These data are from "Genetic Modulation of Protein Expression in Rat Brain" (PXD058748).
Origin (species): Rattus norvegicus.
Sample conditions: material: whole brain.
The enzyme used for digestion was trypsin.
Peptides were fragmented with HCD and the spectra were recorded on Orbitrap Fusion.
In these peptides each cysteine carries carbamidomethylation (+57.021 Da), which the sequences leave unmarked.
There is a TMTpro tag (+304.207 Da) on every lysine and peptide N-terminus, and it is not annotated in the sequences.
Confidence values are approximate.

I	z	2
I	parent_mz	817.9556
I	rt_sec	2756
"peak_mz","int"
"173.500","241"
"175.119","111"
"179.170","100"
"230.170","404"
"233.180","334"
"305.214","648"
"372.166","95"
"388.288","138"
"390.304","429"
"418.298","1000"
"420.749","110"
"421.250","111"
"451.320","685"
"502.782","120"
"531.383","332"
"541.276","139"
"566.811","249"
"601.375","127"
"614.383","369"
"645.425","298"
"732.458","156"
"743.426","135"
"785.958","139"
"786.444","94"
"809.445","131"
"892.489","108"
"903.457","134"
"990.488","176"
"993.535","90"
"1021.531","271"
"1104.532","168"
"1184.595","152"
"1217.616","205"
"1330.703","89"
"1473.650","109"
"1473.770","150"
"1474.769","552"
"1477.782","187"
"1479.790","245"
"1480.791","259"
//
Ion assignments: 451.320 y1 +K, 614.383 y2 +Y, 743.426 y3 +E, 903.457 y4 +C, 990.488 y5 +S, 1104.532 y6 +N, 1217.616 y7 +L, 418.298 b1 +L, 531.383 b2 +L, 645.425 b3 +N, 732.458 b4 +S, 892.489 b5 +C, 1021.531 b6 +E, 1184.595 b7 +Y, 390.304 a1, 993.535 a6, 809.445 p-NH3^2, 305.214 intact tag
Best match: LLNSCEYK
Confidence: firm, 99%
PTMs: only the fixed ones
Calculated monoisotopic mass: 1633.8995 Da
Cleavages seen: 7 of 7
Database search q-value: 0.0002
Neutral mass: 1633.897 Da